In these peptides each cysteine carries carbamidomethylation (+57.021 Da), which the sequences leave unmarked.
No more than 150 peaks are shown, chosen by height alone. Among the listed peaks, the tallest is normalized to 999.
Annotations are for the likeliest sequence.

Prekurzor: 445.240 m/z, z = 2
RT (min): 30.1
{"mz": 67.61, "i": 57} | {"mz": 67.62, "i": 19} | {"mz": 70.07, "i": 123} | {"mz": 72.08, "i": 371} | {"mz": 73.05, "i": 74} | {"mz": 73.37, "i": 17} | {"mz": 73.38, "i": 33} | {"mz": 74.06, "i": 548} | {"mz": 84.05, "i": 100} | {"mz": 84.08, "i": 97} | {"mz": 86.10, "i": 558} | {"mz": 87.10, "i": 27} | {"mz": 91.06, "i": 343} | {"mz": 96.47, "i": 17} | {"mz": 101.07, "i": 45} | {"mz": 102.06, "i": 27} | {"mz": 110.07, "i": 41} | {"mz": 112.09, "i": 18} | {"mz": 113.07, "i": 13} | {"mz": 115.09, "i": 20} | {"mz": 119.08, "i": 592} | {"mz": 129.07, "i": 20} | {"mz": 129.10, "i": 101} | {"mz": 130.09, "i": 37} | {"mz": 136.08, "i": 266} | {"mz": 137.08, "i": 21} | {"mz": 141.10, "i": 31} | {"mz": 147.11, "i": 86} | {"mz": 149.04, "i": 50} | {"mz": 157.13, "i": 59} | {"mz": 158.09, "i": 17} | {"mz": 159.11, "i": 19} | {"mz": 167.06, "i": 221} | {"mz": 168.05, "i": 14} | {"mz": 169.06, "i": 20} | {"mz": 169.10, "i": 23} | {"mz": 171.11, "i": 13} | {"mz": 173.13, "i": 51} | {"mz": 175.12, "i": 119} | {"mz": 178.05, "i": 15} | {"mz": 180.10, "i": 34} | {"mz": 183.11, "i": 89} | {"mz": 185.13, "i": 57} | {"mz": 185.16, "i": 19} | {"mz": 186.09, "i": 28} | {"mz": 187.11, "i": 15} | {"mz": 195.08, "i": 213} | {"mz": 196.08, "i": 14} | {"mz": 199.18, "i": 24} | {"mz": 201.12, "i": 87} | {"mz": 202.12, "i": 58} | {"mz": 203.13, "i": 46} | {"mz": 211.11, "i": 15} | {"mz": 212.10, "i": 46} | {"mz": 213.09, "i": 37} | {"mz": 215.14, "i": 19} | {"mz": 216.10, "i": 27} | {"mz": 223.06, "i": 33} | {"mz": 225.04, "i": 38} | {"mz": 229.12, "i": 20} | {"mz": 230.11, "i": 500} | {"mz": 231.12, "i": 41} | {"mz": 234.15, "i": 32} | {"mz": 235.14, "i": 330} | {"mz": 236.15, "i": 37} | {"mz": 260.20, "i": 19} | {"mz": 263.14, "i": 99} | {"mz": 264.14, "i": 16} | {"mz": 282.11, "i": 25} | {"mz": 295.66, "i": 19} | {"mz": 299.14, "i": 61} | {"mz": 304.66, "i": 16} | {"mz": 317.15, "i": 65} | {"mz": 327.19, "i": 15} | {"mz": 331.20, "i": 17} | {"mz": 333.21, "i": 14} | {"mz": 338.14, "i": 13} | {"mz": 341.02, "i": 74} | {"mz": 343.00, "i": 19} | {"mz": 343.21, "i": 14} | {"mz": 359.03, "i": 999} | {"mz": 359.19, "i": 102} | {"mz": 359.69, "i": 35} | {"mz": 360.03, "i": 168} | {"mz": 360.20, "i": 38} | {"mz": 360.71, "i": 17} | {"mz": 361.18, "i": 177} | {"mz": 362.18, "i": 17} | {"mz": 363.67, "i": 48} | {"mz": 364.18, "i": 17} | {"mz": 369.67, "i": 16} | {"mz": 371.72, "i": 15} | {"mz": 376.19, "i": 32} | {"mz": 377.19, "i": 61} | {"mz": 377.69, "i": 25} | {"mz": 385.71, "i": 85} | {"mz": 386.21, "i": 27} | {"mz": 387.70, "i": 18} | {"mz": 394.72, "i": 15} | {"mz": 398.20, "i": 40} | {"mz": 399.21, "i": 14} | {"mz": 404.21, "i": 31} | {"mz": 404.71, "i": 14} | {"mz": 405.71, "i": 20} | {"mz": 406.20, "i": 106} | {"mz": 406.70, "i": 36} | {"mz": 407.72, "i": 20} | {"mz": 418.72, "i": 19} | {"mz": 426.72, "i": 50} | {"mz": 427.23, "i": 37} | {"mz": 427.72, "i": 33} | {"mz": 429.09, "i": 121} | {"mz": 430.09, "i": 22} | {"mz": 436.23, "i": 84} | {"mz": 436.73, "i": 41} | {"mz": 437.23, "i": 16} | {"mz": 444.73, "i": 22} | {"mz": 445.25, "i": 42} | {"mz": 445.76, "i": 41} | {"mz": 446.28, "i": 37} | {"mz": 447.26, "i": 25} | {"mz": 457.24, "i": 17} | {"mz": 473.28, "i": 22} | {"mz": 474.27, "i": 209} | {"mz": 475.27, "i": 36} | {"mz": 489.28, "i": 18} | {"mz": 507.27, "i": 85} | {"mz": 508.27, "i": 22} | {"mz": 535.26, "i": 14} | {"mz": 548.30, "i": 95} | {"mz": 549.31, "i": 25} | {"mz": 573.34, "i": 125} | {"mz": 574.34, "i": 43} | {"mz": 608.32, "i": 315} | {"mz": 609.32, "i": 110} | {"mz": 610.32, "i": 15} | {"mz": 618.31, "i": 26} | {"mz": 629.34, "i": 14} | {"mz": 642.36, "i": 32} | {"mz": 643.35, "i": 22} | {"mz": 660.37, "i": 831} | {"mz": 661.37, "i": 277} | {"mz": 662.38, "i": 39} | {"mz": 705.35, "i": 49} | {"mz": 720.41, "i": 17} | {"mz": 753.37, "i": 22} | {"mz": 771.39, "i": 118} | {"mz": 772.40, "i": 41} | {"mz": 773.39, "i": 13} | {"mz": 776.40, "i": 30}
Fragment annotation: 660.37: y6, 86.10: immonium L/I, 74.06: a1, 230.11: b2, 72.08: immonium V, 661.37: y6 isotope, 474.27: y4, 361.18: y3, 573.34: y5, 175.12: y1, 84.05: immonium E-18, 385.71: y7-18^2+, 436.23: precursor-18^2+, 317.15: b3, 299.14: b3-18, 202.12: a2, 212.10: b2-18, 101.07: immonium Q, 574.34: y5 isotope, 231.12: b2 isotope, 436.73: precursor-17^2+, 398.20: b4-18, 213.09: b2-17, 475.27: y4 isotope, 642.36: y6-18, 87.10: immonium L/I isotope, 102.06: immonium E, 386.21: y7-17^2+, 643.35: y6-18 isotope, 112.09: immonium R-17, 362.18: y3 isotope, 457.24: y4-17, 158.09: y1-17, 437.23: precursor-17^2+ isotope, 394.72: y7^2+
Top candidate: TQSVLGER (prob. 0.99)
PTMs: none | Theoretical neutral mass: 888.4665 Da | Bond coverage: 6 of 7 | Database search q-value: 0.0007 | Protein's organism: Pristionchus pacificus | Stretches of unproven order: G6-E7

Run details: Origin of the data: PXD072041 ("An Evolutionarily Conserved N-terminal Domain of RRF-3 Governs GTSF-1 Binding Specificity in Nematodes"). The study covers Caenorhabditis briggsae and Pristionchus pacificus. The proteins underwent trypsin digestion. MS2 spectra: HCD, acquired on Q Exactive Plus.